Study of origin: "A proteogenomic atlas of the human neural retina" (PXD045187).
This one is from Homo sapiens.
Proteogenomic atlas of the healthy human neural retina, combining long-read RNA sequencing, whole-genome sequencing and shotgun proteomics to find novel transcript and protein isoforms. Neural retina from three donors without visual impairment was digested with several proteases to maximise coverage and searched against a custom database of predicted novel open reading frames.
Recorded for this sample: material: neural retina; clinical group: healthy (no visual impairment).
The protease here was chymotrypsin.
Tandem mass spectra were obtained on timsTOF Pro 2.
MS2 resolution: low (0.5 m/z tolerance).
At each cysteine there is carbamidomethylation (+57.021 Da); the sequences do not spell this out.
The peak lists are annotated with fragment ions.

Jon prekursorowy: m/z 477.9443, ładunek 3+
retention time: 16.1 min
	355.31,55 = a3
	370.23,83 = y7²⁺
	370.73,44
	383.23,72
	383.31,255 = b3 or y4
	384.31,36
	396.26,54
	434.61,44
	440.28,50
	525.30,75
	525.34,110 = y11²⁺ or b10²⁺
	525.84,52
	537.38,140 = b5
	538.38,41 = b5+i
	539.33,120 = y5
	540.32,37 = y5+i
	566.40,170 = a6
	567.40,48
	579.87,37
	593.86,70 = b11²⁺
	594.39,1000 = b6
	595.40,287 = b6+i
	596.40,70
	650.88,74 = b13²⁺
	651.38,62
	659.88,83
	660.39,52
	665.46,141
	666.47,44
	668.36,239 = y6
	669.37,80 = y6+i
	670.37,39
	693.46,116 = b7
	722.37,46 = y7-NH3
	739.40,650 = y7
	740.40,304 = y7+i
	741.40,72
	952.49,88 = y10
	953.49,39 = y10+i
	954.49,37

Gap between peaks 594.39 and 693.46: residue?
A residue mass of 99.07, that of valine (V), matches the observed gap of 99.07.

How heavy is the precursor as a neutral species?
Neutral mass = 3 × (m/z − 1.00728) = 1430.811 Da.

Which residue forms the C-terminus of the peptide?
Leucine or isoleucine, i.e. L/I.

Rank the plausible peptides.
1. RIIPGGVAERHGGL (confidence 0.99)

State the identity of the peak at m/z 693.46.
You are looking at b7 at m/z 693.46, which corresponds to the first 7 residues (RIIPGGV), charge 1+.